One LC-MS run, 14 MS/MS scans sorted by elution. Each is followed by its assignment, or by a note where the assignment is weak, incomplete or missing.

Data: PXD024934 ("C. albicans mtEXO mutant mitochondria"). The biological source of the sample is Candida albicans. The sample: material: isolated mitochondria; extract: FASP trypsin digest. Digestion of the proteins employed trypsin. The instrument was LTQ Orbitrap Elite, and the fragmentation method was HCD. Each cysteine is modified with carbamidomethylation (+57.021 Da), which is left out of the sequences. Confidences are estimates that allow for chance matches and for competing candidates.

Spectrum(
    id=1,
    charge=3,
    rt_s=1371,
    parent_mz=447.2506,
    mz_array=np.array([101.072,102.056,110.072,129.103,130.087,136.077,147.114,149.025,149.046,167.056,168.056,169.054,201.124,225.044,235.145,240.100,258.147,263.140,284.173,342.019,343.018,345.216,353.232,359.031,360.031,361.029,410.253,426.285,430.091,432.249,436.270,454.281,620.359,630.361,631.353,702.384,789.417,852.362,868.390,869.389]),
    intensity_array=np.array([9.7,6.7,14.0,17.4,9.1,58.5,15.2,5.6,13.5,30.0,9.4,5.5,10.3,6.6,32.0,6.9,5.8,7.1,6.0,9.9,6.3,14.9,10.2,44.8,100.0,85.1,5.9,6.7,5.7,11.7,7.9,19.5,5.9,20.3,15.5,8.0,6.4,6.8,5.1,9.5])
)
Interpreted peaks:
mz,ion
101.072,imm Q
129.103,y1-H2O
130.087,y1-NH3
147.114,y1
345.216,y3
353.232,b3
426.285,a4
432.249,y4
436.270,b4-H2O
454.281,b4
620.359,b6-H2O
702.384,y7
789.417,y8
Plausible peptides:
1. RPVTPSAAQSPTK, 99%

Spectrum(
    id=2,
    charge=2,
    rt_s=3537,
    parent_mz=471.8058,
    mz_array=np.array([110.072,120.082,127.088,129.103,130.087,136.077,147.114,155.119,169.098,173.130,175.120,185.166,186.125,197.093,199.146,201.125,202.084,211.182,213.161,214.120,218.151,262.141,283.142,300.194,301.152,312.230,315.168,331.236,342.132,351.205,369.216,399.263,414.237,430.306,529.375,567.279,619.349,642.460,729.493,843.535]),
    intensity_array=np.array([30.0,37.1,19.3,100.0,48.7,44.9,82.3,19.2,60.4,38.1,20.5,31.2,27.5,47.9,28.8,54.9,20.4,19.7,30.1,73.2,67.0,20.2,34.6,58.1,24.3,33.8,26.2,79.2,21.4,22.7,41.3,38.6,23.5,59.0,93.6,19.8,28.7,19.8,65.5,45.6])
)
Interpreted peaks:
mz,ion
129.103,y1-H2O
130.087,y1-NH3
147.114,y1
185.166,int. IV-CO
186.125,a2
197.093,b2-NH3
199.146,int. VV
201.125,y2-NH3
202.084,int. NS
213.161,int. IV
214.120,b2
218.151,y2
283.142,b3-H2O
300.194,int. SIV
301.152,b3
312.230,int. IVV
315.168,int. NSI
331.236,y3
399.263,int. SIVV
414.237,b4
430.306,y4
529.375,y5
642.460,y6
729.493,y7
843.535,y8
Plausible peptides:
1. VNSIVVLAK, 99%

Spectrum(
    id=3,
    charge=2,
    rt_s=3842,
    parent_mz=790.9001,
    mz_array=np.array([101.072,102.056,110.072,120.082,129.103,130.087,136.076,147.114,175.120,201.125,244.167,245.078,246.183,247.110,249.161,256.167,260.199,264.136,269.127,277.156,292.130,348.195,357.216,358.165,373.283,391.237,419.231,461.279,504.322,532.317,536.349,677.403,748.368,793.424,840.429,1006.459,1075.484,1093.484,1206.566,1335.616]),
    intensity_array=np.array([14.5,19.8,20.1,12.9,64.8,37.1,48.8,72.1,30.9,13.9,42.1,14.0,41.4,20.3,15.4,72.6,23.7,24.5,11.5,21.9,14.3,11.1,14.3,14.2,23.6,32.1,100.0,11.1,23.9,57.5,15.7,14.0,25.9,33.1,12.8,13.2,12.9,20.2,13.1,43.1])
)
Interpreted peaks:
mz,ion
102.056,imm E
120.082,imm F
129.103,y1-H2O
130.087,y1-NH3
147.114,y1
246.183,y2
357.216,y3-H2O
748.368,b6
1006.459,b8
1075.484,b9-H2O
1093.484,b9
1206.566,b10
1335.616,b11
Plausible peptides:
1. LRSEFDEESLEVK, 99%

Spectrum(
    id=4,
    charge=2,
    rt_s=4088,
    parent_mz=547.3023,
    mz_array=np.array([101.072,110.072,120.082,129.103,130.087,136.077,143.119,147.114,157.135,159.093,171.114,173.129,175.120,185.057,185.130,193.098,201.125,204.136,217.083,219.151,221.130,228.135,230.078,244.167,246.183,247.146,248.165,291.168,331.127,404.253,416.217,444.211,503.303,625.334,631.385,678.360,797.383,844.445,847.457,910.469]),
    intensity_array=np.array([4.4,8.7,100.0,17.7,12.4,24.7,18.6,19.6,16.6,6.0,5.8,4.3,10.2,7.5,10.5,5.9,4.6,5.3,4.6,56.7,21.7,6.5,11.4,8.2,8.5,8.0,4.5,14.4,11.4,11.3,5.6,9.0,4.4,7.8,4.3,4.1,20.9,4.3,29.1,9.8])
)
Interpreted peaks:
mz,ion
120.082,imm F
129.103,y1-H2O
130.087,y1-NH3
147.114,y1
173.129,int. LS-CO
201.125,int. LS
204.136,y2
217.083,int. SE
219.151,a2
228.135,int. NI
247.146,b2
291.168,y3
331.127,int. SEN
404.253,y4
444.211,int. SENI
631.385,y6
847.457,y8
Plausible peptides:
1. FVSENILSGK, 99%

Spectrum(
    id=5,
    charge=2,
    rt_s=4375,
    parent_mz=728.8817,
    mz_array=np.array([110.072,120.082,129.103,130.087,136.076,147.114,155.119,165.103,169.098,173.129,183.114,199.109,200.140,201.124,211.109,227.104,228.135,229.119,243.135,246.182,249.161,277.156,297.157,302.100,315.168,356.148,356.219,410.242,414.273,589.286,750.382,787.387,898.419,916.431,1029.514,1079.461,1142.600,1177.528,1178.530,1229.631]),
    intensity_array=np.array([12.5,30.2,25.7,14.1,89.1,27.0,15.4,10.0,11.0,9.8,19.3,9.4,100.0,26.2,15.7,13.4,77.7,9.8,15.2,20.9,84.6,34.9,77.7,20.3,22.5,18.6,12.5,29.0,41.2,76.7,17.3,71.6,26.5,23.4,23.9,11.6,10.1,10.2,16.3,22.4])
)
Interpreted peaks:
mz,ion
129.103,y1-H2O
130.087,y1-NH3
147.114,y1
173.129,int. LS-CO
183.114,int. LS-H2O
199.109,int. PT
200.140,a2
201.124,int. LS
211.109,b2-NH3
227.104,int. EP
228.135,b2
243.135,int. IE
297.157,b3-H2O
315.168,b3
356.148,int. PEE
356.219,int. LIE
410.242,b4-H2O
589.286,y5
787.387,y7
898.419,y8-H2O
916.431,y8
1029.514,y9
1142.600,y10
1229.631,y11
Plausible peptides:
1. NLSLIEPTPEESK, 99%

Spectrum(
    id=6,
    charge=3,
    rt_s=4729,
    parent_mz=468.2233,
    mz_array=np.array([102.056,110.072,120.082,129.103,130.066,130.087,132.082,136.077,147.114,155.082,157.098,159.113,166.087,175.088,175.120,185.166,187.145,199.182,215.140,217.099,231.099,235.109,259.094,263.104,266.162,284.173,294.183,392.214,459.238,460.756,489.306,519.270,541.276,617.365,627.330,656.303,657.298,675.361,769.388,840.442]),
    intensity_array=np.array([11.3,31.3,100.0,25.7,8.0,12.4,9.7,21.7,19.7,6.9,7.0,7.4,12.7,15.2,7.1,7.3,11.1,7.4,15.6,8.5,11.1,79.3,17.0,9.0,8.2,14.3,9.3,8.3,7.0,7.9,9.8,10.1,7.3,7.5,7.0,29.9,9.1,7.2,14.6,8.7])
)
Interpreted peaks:
mz,ion
102.056,imm E
110.072,imm H
120.082,imm F
129.103,y1-H2O
130.087,y1-NH3
147.114,y1
231.099,int. EE-CO
235.109,a2
259.094,int. EE
263.104,b2
266.162,y2-H2O
284.173,y2
541.276,y4
656.303,y5
769.388,y6
Plausible peptides:
1. DFEELIDEQHK, 99%

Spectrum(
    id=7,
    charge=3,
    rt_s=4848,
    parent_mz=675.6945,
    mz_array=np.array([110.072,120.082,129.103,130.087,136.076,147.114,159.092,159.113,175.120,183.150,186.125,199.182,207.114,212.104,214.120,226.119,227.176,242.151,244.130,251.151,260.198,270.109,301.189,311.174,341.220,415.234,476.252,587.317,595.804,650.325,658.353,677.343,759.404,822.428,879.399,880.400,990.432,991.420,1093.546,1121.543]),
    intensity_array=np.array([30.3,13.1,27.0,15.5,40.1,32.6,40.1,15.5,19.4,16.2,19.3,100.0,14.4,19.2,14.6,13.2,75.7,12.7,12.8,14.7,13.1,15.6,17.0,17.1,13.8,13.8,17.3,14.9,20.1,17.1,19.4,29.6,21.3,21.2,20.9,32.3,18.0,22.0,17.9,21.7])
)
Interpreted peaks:
mz,ion
129.103,y1-H2O
130.087,y1-NH3
147.114,y1
159.113,a2
186.125,y2-H2O
226.119,b3-H2O
244.130,b3
301.189,y3
415.234,y5
587.317,y7
658.353,y8
759.404,y9
Plausible peptides:
1. SVGIGSNSPSPLAVTAATGGPGK, 90%

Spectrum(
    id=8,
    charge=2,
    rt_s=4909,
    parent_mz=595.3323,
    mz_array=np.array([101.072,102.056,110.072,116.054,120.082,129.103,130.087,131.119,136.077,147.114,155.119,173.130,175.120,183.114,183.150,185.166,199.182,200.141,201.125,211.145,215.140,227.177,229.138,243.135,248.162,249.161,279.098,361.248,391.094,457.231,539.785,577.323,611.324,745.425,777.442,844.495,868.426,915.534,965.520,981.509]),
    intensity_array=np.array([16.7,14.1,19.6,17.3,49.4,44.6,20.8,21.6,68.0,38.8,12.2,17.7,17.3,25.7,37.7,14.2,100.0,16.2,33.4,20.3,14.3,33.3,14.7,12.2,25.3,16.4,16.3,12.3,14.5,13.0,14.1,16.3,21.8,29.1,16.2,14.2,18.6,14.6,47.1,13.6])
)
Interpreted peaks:
mz,ion
129.103,y1-H2O
130.087,y1-NH3
147.114,y1
248.162,y2
Plausible peptides:
1. ICDDIILVTK, 60%
2. something unlisted, 40%

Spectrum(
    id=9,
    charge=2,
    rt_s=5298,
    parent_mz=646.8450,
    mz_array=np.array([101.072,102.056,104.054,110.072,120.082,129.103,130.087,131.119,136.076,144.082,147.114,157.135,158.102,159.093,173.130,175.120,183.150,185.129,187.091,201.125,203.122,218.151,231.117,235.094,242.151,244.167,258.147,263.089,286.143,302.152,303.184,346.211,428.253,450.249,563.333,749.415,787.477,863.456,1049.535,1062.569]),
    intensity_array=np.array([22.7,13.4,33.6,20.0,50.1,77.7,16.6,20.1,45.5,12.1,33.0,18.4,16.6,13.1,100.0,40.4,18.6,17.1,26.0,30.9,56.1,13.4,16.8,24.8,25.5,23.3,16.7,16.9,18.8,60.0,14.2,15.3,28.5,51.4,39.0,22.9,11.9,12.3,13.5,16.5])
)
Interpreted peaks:
mz,ion
102.056,imm E
120.082,imm F
129.103,y1-H2O
130.087,y1-NH3
147.114,y1
173.130,a2
201.125,b2
218.151,y2
Plausible peptides:
1. TVENFEIEIAK, 90%
Probably co-isolated: DSNNNWIFQR, charge 2, m/z 647.31; its peaks: y1 175.120, y3 450.249, y4 563.333, y5 749.415, y6 863.456

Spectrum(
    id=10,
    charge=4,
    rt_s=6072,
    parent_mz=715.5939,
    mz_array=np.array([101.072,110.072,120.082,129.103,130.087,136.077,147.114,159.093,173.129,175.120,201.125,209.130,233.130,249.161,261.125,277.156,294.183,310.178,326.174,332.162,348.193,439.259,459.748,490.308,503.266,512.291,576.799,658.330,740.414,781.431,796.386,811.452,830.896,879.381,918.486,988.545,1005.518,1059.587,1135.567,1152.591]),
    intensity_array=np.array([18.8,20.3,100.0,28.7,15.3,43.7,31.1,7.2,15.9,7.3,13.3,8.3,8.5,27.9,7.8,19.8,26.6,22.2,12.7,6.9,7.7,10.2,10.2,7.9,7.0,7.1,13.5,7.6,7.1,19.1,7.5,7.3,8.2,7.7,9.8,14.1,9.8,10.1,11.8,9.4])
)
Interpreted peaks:
mz,ion
101.072,imm Q
110.072,imm H
120.082,imm F
129.103,y1-H2O
130.087,y1-NH3
136.077,imm Y
147.114,y1
173.129,int. SI-CO
201.125,int. SI
233.130,a2
261.125,b2
310.178,y2
332.162,int. PYA
348.193,int. SIF
796.386,b7
830.896,y14++
Plausible peptides:
1. YPYATSIFQQGFNNHVIHSETDYK, 90%

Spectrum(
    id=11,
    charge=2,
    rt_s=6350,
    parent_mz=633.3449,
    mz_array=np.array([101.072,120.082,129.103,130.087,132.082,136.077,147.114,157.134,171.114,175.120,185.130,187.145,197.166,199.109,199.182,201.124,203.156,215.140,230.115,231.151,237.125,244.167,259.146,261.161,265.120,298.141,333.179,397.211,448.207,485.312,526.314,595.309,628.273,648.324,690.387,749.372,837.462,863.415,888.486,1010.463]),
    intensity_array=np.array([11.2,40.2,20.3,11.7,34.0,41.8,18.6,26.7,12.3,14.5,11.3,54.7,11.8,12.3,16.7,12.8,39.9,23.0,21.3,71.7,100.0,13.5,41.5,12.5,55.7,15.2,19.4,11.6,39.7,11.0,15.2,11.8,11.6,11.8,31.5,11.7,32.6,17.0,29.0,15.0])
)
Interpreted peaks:
mz,ion
120.082,imm F
129.103,y1-H2O
130.087,y1-NH3
136.077,imm Y
147.114,y1
237.125,a2
265.120,b2
298.141,int. PAE
397.211,int. PAEV
595.309,int. PTPAEV
690.387,y6
888.486,y8
Plausible peptides:
1. TYLPTPAEVFK, 90%

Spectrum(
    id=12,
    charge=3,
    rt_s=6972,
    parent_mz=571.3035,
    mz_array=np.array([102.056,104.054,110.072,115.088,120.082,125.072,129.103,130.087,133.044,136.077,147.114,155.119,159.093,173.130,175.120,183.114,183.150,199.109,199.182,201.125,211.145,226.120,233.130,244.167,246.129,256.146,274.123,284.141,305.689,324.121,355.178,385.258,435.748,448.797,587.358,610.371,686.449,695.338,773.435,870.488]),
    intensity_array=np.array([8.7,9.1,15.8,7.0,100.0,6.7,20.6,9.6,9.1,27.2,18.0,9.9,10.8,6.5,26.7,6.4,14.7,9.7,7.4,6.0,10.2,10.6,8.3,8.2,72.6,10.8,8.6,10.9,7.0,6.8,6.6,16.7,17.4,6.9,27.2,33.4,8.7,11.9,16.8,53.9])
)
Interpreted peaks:
mz,ion
120.082,imm F
136.077,imm Y
175.120,y1
183.150,a2
211.145,b2
305.689,y5++
385.258,y3
610.371,y5
695.338,b6
Plausible peptides:
1. LPYSYAPYFPQPIR, 90%

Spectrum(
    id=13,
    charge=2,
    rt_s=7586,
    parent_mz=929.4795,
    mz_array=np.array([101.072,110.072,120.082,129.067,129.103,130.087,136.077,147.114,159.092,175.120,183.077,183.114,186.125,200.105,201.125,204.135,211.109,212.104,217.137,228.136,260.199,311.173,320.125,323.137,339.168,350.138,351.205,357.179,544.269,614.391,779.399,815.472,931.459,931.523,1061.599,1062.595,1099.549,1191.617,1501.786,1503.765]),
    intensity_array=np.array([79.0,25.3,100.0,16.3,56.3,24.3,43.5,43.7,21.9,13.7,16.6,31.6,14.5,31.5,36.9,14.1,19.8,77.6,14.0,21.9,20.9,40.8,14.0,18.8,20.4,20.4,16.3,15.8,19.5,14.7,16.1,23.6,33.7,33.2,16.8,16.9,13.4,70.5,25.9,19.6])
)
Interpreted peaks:
mz,ion
101.072,imm Q
129.103,y1-H2O
130.087,y1-NH3
147.114,y1
201.125,a2
211.109,b2-H2O
311.173,int. PNV
339.168,b3-H2O
357.179,b3
544.269,int. PMAIM
779.399,y7
1191.617,y11
1501.786,y14
Plausible peptides:
1. EVQPNVPMAIMVIDSSK, 90%

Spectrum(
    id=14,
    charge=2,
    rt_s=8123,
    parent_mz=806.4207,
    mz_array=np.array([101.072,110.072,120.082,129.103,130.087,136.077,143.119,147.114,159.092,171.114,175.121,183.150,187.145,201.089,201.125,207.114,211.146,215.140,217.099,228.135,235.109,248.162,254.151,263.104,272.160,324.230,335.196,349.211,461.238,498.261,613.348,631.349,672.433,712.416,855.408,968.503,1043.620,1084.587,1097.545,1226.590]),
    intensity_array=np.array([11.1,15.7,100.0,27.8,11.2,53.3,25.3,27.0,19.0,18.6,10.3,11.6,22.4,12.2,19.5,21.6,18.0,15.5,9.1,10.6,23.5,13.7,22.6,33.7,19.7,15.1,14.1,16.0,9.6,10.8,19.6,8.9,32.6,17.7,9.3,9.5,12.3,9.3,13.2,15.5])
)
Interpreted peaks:
mz,ion
120.082,imm F
129.103,y1-H2O
130.087,y1-NH3
147.114,y1
235.109,a2
248.162,y2
263.104,b2
324.230,int. PLL
349.211,y3
672.433,y6
Plausible peptides:
1. FDLSNDTFPLLTTK, 90%
Probably co-isolated: GLTLEEIDELYSTK, charge 2, m/z 805.91; its peaks: b2 171.114, b3 272.160, y3 335.196, y4 498.261, y8 968.503, y9 1097.545, y10 1226.590